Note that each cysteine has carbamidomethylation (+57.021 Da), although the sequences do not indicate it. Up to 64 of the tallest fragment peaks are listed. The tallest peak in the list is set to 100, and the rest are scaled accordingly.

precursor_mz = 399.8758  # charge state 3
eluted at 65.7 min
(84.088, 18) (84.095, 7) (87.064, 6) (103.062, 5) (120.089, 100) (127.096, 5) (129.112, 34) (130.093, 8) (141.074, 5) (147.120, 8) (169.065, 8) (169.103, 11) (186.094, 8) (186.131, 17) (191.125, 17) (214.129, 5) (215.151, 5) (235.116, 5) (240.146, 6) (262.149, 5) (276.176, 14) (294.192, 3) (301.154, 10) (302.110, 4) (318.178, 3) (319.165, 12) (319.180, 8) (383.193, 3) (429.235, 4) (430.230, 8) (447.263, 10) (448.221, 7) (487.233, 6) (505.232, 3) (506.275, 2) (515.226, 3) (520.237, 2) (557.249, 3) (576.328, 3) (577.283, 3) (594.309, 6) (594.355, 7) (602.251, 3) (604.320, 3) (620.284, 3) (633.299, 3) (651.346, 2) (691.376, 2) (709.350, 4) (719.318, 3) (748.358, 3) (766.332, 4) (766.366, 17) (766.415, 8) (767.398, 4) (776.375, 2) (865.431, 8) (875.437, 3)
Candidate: FANVGDFKGDK
Conf.: 98%
Mods: none; Bonds covered: 5 of 10; Neutral mass: 1196.606 Da; Stretches of unproven order: F1-N3, D6-F7, G9-K11
Interpreted peaks:
(84.088, 18)[?] (84.095, 7)[?] (87.064, 6)[?] (103.062, 5)[?] (120.089, 100)[?] (127.096, 5)[?] (129.112, 34)[?] (130.093, 8)[?] (141.074, 5)[?] (147.120, 8)[?] (169.065, 8)[?] (169.103, 11)[?] (186.094, 8)[?] (186.131, 17)[?] (191.125, 17)[?] (214.129, 5)[?] (215.151, 5)[?] (235.116, 5)[?] (240.146, 6)[?] (262.149, 5)[?] (276.176, 14)[?] (294.192, 3)[?] (301.154, 10)[y3-H2O] (302.110, 4)[?] (318.178, 3)[?] (319.165, 12)[y3] (319.180, 8)[?] (383.193, 3)[?] (429.235, 4)[?] (430.230, 8)[y4-NH3] (447.263, 10)[y4] (448.221, 7)[?] (487.233, 6)[?] (505.232, 3)[?] (506.275, 2)[?] (515.226, 3)[?] (520.237, 2)[?] (557.249, 3)[?] (576.328, 3)[?] (577.283, 3)[?] (594.309, 6)[?] (594.355, 7)[?] (602.251, 3)[?] (604.320, 3)[?] (620.284, 3)[?] (633.299, 3)[?] (651.346, 2)[?] (691.376, 2)[?] (709.350, 4)[y6] (719.318, 3)[?] (748.358, 3)[y7-H2O] (766.332, 4)[?] (766.366, 17)[y7] (766.415, 8)[?] (767.398, 4)[?] (776.375, 2)[?] (865.431, 8)[y8] (875.437, 3)[?]

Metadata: Cleavage enzyme: trypsin.